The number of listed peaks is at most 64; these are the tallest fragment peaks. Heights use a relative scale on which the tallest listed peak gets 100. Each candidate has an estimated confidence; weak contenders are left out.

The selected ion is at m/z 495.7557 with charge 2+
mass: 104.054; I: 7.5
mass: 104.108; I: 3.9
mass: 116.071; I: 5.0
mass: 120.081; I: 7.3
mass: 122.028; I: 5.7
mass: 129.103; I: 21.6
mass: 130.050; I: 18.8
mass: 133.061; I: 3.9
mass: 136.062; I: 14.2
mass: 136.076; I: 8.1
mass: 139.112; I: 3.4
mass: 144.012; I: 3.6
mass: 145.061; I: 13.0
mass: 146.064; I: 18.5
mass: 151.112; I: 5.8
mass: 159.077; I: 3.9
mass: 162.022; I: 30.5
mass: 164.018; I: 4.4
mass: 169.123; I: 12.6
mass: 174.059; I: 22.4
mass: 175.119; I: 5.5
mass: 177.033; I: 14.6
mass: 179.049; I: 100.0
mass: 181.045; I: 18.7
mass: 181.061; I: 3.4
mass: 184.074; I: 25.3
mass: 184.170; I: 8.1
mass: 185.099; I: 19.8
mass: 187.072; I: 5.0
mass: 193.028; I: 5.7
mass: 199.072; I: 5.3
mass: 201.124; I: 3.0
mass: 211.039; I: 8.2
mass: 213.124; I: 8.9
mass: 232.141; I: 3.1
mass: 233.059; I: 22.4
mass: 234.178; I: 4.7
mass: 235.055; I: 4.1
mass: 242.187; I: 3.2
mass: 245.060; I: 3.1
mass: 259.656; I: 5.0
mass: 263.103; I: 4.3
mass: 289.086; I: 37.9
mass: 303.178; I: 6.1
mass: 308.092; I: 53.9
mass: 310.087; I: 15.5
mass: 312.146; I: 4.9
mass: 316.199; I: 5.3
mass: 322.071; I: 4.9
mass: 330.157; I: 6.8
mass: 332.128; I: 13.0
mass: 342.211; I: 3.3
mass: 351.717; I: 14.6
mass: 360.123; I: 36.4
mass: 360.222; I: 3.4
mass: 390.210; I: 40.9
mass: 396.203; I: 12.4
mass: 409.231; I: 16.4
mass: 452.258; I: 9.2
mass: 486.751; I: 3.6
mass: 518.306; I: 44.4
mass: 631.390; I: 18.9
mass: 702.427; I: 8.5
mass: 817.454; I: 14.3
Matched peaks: y1 (175.119) | y2 (232.141) | y3 (303.178) | y4 (390.210) | y5 (518.306) | y5(2+) (259.656) | y6 (631.390) | y6(2+) (316.199) | y7 (702.427) | y7(2+) (351.717) | y8 (817.454) | y8(2+) (409.231) | b1 (174.059) | b2 (289.086) | b3 (360.123) | a1 (146.064) | a3 (332.128) | p-H2O(2+) (486.751) | imm(M) (104.054)
Proposed sequence: [Acetyl]-MDALKSAGR, 99%
Mods: acetylation on the N-terminus; Elemental formula: C40H71N13O14S; Mass error: +0.4 ppm; Intensity explained: 37%; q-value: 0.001; Organism: Mus musculus; Order not shown by the fragments: none

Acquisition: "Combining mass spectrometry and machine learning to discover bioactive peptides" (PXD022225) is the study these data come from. Source species: Mus musculus. A protease was not used on the sample before the peptides were measured. Fragmentation type: HCD.